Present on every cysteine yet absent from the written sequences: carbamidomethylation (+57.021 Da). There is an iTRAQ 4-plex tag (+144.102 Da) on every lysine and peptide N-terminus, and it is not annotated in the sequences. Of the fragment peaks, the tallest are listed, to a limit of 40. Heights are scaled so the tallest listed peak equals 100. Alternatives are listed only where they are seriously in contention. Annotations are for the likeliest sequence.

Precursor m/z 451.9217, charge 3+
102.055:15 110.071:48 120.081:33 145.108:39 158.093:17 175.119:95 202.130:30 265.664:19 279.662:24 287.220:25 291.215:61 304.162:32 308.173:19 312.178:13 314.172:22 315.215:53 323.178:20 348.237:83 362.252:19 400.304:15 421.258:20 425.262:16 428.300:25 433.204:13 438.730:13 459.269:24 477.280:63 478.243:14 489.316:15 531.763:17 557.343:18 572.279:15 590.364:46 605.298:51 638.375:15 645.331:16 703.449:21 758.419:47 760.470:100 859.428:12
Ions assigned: 175.119: y1 | 110.071: imm H | 145.108: whole tag | 279.662: b3 2+ | 314.172: b4-H2O 2+ | 421.258: b2 | 323.178: b4 2+ | 308.173: b1 | 158.093: y1-NH3 | 425.262: y3 | 638.375: y5 | 312.178: y2
Sequence: YIHSANVLHR
Estimated confidence: 0.99
Close rivals: none close
Formula: C58[13C]3H96N19[15N]O15
Theoretical neutral mass: 1352.7435 Da
Matched intensity: 28%
Backbone bonds with an ion: 8 of 9
Precursor neutral mass: 1352.743 Da
Residues the ladder does not order: N6-V7

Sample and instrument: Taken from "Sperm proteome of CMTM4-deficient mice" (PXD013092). The sample derives from Mus musculus. Sample conditions: material: sperm; itraq mix: Cmtm4 knockout and wild type. The peptides result from digestion with trypsin. Data acquired on Q Exactive.